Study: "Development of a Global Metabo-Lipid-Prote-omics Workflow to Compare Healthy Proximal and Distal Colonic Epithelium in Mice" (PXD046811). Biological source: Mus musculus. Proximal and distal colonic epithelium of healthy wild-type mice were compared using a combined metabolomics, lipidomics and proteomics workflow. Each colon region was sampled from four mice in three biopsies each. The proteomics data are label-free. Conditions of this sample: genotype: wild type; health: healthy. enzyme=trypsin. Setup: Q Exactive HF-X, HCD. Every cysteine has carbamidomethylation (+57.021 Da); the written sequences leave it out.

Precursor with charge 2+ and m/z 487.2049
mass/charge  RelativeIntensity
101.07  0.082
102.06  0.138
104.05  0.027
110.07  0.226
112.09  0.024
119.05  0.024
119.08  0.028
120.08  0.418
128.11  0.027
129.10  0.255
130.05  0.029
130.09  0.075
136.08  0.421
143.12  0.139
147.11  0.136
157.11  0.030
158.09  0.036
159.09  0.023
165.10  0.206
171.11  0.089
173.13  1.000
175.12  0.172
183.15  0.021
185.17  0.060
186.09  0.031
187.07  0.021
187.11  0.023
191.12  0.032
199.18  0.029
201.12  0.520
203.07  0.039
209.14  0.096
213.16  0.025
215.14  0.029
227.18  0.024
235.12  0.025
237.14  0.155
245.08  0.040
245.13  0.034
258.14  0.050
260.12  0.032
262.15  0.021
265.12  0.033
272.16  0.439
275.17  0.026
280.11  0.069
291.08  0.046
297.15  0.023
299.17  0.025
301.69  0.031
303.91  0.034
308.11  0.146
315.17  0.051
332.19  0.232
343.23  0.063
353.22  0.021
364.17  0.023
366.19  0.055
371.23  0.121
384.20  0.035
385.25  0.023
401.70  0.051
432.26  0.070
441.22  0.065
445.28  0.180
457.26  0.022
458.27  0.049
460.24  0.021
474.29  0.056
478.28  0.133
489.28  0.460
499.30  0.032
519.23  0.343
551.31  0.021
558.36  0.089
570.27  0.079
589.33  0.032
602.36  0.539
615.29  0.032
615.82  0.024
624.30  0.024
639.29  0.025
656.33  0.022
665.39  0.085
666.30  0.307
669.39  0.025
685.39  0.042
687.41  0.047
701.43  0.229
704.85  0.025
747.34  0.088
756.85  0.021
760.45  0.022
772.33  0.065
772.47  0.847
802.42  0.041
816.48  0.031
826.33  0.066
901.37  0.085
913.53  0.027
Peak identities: 112.09 = Imm-R-17; 120.08 = Imm-F; 157.11 = y1-18; 158.09 = y1-17; 175.12 = y1; 245.13 = y2-17; 260.12 = y4^2+; 262.15 = y2; 280.11 = a2; 308.11 = b2; 519.23 = y4; 666.30 = y5; 826.33 = y6
Sequences that fit:
- FCFPCSR (prob. 99%)
Calculated mass: 972.3946 Da
Error: +0.7 ppm
Intensity explained: 16%
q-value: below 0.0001
Precursor neutral mass: 972.395 Da
Order not shown by the fragments: P4-C5